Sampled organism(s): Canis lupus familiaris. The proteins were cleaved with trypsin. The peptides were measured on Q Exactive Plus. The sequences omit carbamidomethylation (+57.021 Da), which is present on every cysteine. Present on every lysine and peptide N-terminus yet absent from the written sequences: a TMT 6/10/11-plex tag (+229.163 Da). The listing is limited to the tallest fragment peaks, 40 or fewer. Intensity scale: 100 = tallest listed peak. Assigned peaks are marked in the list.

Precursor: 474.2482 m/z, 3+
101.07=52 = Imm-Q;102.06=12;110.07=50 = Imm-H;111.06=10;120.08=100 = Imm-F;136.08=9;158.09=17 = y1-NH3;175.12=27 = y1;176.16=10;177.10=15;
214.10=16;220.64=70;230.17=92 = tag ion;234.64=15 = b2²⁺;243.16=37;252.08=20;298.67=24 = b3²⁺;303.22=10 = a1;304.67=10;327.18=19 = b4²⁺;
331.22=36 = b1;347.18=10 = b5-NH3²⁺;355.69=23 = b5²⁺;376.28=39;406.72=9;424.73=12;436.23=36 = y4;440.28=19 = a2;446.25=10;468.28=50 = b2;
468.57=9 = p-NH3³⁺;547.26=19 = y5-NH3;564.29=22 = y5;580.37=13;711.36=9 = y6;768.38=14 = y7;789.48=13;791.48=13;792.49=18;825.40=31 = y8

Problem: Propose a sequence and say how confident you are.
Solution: THQGGFQGGFR - 0.99

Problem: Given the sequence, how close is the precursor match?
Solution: The deviation from the calculated m/z of 474.2476 is +1.2 ppm.

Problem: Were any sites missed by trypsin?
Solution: Zero.